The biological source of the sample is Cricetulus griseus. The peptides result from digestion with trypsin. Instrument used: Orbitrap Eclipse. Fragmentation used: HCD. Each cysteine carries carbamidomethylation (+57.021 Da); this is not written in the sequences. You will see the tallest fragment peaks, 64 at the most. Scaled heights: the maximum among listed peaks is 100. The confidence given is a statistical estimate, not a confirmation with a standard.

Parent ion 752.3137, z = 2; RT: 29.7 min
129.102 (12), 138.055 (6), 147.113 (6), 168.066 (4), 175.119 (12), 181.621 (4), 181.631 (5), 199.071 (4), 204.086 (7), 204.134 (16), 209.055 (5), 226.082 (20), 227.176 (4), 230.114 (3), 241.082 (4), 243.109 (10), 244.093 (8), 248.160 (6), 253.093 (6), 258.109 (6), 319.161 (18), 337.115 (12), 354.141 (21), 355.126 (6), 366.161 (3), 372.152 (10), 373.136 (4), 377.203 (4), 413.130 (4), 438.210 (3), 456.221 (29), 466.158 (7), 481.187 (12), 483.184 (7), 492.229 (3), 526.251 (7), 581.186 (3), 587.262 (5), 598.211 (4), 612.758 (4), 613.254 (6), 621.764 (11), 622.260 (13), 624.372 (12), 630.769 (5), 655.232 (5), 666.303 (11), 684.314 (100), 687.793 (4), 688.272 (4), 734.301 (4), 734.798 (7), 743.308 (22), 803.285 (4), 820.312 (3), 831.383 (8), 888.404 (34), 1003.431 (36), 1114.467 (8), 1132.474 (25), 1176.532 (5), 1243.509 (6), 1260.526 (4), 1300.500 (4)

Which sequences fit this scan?
ENQEDGFPMHDGK
Conf.: 99%

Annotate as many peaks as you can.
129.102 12 y1-H2O
138.055 6 none
147.113 6 y1
168.066 4 none
175.119 12 none
181.621 4 none
181.631 5 none
199.071 4 none
204.086 7 none
204.134 16 y2
209.055 5 none
226.082 20 b2-H2O
227.176 4 none
230.114 3 QE-CO internal
241.082 4 none
243.109 10 NQ internal
244.093 8 b2
248.160 6 none
253.093 6 HD internal
258.109 6 QE internal
319.161 18 y3
337.115 12 none
354.141 21 b3-H2O
355.126 6 b3-NH3
366.161 3 PMH internal
372.152 10 b3
373.136 4 QED internal
377.203 4 none
413.130 4 none
438.210 3 y4-H2O
456.221 29 y4
466.158 7 none
481.187 12 PMHD internal
483.184 7 b4-H2O
492.229 3 none
526.251 7 none
581.186 3 none
587.262 5 y5
598.211 4 b5-H2O
612.758 4 none
613.254 6 none
621.764 11 y11-H2O++
622.260 13 y11-NH3++
624.372 12 none
630.769 5 y11++
655.232 5 b6-H2O
666.303 11 y6-H2O
684.314 100 y6
687.793 4 y12++
688.272 4 none
734.301 4 none
734.798 7 none
743.308 22 parent-H2O++
803.285 4 b7-NH3
820.312 3 b7
831.383 8 y7
888.404 34 y8
1003.431 36 y9
1114.467 8 y10-H2O
1132.474 25 y10
1176.532 5 none
1243.509 6 y11-NH3
1260.526 4 y11
1300.500 4 b11

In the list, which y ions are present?
y1, y2, y3, y4, y5, y6, y7, y8, y9, y10, y11 and y12.